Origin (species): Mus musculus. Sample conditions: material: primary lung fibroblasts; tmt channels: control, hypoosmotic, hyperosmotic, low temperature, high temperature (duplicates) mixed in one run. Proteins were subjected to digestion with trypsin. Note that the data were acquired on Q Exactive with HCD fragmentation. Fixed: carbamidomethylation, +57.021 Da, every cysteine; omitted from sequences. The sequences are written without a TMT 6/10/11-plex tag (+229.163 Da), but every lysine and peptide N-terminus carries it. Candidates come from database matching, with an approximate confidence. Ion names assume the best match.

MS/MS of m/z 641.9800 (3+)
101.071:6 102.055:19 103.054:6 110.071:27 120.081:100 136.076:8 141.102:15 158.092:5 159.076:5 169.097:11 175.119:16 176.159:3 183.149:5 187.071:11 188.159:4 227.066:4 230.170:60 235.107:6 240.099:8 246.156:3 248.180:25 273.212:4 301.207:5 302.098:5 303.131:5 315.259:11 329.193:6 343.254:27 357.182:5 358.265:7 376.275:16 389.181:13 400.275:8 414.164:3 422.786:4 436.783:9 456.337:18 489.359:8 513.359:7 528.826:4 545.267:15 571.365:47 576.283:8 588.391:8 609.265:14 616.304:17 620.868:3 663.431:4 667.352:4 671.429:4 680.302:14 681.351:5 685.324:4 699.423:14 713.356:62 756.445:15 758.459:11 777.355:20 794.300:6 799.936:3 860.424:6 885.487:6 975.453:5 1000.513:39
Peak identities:
m/z 175.119: y1
m/z 246.156: y2
m/z 609.265: y5
m/z 680.302: y6
m/z 777.355: y7
m/z 389.181: y7(2+)
m/z 343.254: b1
m/z 456.337: b2
m/z 571.365: b3
m/z 699.423: b4
m/z 756.445: b5
m/z 885.487: b6
m/z 1000.513: b7
m/z 158.092: y1-17
m/z 329.193: y3-64
m/z 545.267: y5-64
m/z 616.304: y6-64
m/z 713.356: y7-64
m/z 357.182: y7-64(2+)
m/z 860.424: y8-64
m/z 975.453: y9-64
m/z 315.259: a1
m/z 671.429: a4
m/z 141.102: int(PA-28)
m/z 159.076: int(AS)
m/z 169.097: int(PA)
m/z 187.071: int(GE)
m/z 302.098: int(GED)
m/z 101.071: imm Q
m/z 102.055: imm E
m/z 120.081: imm F
m/z 230.170: tag ion
Proposed peptide: ILDQGEDFPASEM(+15.99)AR
Confidence: very strong
Modifications: oxidation on M13 | Formula: C79[13C]4H131N20[15N]O29S | Matched intensity: 72% | Bond coverage: 12 of 14 | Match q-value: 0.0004 | Protein: Endoplasmic reticulum resident protein 29 (Erp29, P57759) | Position in protein: 211-225 | Species: Mus musculus | Neutral mass: 1922.918 Da | Residues whose order the peaks leave open: S11-M13